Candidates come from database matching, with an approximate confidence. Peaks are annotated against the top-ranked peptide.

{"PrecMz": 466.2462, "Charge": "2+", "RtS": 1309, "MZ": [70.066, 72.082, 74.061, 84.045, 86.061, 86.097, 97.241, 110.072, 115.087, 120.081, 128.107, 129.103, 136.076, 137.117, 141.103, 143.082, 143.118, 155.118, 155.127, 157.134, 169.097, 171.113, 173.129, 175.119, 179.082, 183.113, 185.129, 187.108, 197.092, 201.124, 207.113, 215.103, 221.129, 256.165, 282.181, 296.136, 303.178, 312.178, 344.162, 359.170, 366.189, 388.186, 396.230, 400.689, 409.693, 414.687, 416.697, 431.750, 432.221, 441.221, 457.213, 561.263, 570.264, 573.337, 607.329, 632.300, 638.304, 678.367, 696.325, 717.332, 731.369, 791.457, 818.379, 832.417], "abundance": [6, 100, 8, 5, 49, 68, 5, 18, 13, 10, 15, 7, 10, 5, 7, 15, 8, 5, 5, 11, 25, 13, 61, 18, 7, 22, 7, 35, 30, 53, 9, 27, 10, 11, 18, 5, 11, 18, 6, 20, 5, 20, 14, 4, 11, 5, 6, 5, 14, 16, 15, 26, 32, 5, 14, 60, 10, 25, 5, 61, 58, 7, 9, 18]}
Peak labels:
- y1, 175.12
- y3, 303.18
- y4, 432.22
- y5, 561.26
- y6, 632.30
- y7, 731.37
- y7^2, 366.19
- y8, 832.42
- b2, 201.12
- b2-H2O, 183.11
- b3-H2O, 282.18
- a2, 173.13
- immonium V, 72.08
- immonium T, 74.06
- immonium E-H2O, 84.05
Proposed sequence: VTVAEEGAR
P(correct): 99%
PTMs: none
Formula: C38H66N12O15
Mass error: +0.8 ppm
Cleavages seen: 7 of 8
Protein: Phosphate carrier protein, mitochondrial (Mpcp2, Q9XZE4)
Location: 106-114
Organism: Drosophila melanogaster
Observed mass: 930.478 Da

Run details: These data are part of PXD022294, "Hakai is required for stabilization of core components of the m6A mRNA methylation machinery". The sample was taken from Drosophila melanogaster. Recorded for this sample: strain: S2R+; material: cells; silac mix: Hakai knockdown (heavy) vs lacZ control knockdown (light), forward. Proteolytic enzyme: trypsin. Spectra were acquired by HCD fragmentation; the instrument was Q Exactive Plus.